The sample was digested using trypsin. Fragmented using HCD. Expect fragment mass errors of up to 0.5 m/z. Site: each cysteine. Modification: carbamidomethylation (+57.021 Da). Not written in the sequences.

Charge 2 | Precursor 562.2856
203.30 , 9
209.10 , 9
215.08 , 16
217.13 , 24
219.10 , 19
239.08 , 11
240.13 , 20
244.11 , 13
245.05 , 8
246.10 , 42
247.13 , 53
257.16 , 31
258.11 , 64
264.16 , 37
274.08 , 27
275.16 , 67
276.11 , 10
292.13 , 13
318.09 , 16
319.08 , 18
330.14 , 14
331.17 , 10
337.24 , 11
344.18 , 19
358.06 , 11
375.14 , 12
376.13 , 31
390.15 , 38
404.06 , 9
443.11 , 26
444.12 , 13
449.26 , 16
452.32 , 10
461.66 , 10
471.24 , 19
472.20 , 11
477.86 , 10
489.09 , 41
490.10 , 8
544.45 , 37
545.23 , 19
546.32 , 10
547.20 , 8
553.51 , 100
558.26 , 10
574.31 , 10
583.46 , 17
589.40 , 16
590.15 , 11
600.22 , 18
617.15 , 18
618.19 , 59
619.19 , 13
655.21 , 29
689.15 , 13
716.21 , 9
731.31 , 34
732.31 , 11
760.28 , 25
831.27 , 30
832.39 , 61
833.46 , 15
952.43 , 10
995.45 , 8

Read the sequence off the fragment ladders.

The precursor, m/z 562.2856 with charge state 2+, has neutral mass 1122.557 Da.

y-ion ladder, read starting at the C-terminus, from H2O plus a proton (19.018):
y2 275.16: +256.14 = a mass that would fit K/Q + K/Q
y3 390.15: +114.99 = D
y4 489.09: +98.94 = V
y5 618.19: +129.10 = E
y6 731.31: +113.12 = L/I
y7 832.39: +101.08 = T
y8 995.45: +163.06 = Y
The gap from the last y ion to the whole peptide (MH+) is 128.11, which corresponds to K/Q

Partial sequence: (K/Q)YTLEVD<256.14>. Mass does not tell L from I, so L stands for either.

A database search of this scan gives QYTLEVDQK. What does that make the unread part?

The gap of 256.14 is QK, calculated 256.154.
Peptide mass: 1122.556 Da (calculated).

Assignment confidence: 0.99
Matched peaks:
  257.16 y(2)-H2O
  258.11 y(2)-NH3
  264.16 a(2)
  274.08 b(2)-H2O
  275.16 y(2)
  292.13 b(2)
  375.14 b(3)-H2O
  376.13 b(3)-NH3
  390.15 y(3)
  471.24 y(4)-H2O
  489.09 y(4)
  490.10 y(4)+i
  553.51 precursor-H2O(2+)
  600.22 y(5)-H2O
  617.15 b(5)-H2O
  618.19 y(5)
  619.19 y(5)+i
  716.21 b(6)-H2O
  731.31 y(6)
  732.31 y(6)+i
  831.27 b(7)-H2O
  832.39 y(7)
  833.46 y(7)+i
  995.45 y(8)